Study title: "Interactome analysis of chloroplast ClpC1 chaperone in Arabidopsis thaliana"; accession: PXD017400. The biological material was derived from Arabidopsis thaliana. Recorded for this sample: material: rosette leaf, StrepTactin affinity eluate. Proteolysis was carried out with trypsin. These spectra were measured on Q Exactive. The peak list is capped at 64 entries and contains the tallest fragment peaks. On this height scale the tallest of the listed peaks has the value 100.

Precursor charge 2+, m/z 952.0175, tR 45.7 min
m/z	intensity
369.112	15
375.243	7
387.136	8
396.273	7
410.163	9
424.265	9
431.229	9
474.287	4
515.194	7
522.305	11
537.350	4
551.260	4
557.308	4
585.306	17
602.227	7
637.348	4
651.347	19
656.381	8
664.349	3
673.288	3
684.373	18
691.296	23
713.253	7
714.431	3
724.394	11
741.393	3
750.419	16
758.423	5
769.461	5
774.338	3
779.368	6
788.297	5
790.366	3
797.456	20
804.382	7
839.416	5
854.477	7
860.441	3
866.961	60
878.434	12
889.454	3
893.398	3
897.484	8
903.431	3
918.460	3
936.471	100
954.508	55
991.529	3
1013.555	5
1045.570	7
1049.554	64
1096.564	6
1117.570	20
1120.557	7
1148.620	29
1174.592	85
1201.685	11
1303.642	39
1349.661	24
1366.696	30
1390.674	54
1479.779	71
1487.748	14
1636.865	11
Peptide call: GLPGVLW[Dioxidation]VLPDSYIDVK
Chance of being right: 90%
Modifications: dioxidation on W7 | Chemical formula: C90H139N19O26 | Calculated mass: 1902.0139 Da | Share of listed intensity explained: 47% | Observed mass: 1902.020 Da
Fragment assignments: 474.287 is y4; 637.348 is y5 +Y; 724.394 is y6 +S; 839.416 is y7 +D; 936.471 is y8 +P; 1049.554 is y9 +L; 1148.620 is y10 +V; 1366.696 is y11 +W[Dioxidation]; 1479.779 is y12 +L; 866.961 is y15²⁺ +PGV; 537.350 is b6; 854.477 is b8 +W[Dioxidation]V; 918.460 is y8-H2O; 1349.661 is y11-NH3; 431.229 is internal VLW[Dioxidation]; 585.306 is internal PGVLW[Dioxidation]; 684.373 is internal PGVLW[Dioxidation]V; 691.296 is internal PDSYID